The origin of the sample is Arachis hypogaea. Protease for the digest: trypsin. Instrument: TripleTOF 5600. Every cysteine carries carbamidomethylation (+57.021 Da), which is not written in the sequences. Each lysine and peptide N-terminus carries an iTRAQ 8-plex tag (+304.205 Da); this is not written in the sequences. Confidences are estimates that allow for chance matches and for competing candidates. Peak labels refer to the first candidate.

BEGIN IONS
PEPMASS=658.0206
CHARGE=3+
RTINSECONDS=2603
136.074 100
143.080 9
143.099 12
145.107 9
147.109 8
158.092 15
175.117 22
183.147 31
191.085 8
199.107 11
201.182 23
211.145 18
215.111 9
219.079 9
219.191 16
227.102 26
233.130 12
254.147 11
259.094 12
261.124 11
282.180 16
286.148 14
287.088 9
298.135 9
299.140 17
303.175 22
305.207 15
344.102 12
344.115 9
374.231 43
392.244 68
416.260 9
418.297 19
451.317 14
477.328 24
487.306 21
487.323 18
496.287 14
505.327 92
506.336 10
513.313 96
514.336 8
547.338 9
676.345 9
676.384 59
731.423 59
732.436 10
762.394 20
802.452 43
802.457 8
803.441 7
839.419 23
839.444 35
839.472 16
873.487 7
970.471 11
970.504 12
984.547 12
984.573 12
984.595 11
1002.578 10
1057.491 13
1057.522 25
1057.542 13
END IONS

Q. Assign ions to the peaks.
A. 175.12 (y1); 303.18 (y3); 416.26 (y4); 513.31 (y5); 676.38 (y6); 839.44 (y7); 970.47 (y8); 1057.52 (y9); 392.24 (b1); 505.33 (b2); 731.42 (b4); 802.46 (b5); 1002.58 (b7); 158.09 (y1-NH3); 215.11 (y2-NH3); 286.15 (y3-NH3); 496.29 (y5-NH3); 487.32 (b2-H2O); 984.57 (b7-H2O); 477.33 (a2); 183.15 (internal-LP-CO); 191.09 (internal-SM-CO); 199.11 (internal-PE-CO); 211.15 (internal-LP); 219.08 (internal-SM); 227.10 (internal-PE); 233.13 (internal-YP-CO); 261.12 (internal-YP); 282.18 (internal-PIA); 136.07 (immonium Y)

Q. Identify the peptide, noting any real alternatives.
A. SLPEALSMYYPIAGR
Confidence: very high
Close rivals: n/a

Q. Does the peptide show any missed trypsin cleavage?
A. Zero missed sites.

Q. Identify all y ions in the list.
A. y1, y3, y4, y5, y6, y7, y8 and y9.

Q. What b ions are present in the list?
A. b1, b2, b4, b5 and b7.

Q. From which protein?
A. BAHD acyltransferase (Ahy_B03g061847, A0A444ZS56), residues 62 to 76.